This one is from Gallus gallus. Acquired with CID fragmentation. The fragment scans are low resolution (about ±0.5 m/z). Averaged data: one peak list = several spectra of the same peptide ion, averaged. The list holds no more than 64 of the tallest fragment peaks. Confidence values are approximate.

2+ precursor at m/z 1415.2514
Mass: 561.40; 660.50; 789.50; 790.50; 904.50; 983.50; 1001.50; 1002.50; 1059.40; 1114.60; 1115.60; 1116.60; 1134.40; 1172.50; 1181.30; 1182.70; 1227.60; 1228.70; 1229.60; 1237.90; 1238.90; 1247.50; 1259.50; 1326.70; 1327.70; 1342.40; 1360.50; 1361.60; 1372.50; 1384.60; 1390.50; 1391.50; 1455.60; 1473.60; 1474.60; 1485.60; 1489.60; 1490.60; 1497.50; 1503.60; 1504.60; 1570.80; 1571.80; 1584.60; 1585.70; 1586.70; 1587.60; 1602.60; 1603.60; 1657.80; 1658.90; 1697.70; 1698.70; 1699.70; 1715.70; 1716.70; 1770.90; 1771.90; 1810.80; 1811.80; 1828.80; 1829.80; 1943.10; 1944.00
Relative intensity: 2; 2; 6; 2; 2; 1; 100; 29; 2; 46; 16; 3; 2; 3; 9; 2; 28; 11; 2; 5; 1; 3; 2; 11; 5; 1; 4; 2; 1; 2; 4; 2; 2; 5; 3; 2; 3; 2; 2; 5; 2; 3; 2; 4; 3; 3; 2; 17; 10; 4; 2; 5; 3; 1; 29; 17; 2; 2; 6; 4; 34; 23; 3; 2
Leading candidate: ILELPYASGDLSMLVLLPDEVSGLER (very strong)
PTMs: none | Chemical formula: C127H209N29O41S | Calculated mass: 2828.4881 Da | Explained intensity: 89% | Backbone bonds with an ion: 12 of 25 | Species: Gallus gallus | Residues whose order the peaks leave open: I1-E3, P5-S8, G9-D10, P18-D19, E20-R26
Assigned peaks: 789.50 is y7, 1001.50 is y9, 1114.60 is y10, 1227.60 is y11, 1326.70 is y12, 1570.80 is y14, 1657.80 is y15, 1770.90 is y16, 1943.10 is y18, 1181.30 is y22++, 1237.90 is y23++, 1172.50 is b11, 1390.50 is b13, 1503.60 is b14, 1602.60 is b15, 1715.70 is b16, 1828.80 is b17, 1584.60 is b15-H2O, 1697.70 is b16-H2O, 1810.80 is b17-H2O, 790.50 is y7 M+1, 1002.50 is y9 M+1, 1115.60 is y10 M+1, 1228.70 is y11 M+1, 1327.70 is y12 M+1, 1391.50 is b13 M+1, 1504.60 is b14 M+1, 1571.80 is y14 M+1, 1585.70 is b15-H2O M+1, 1603.60 is b15 M+1, 1658.90 is y15 M+1, 1698.70 is b16-H2O M+1, 1716.70 is b16 M+1, 1771.90 is y16 M+1, 1811.80 is b17-H2O M+1, 1829.80 is b17 M+1, 1944.00 is y18 M+1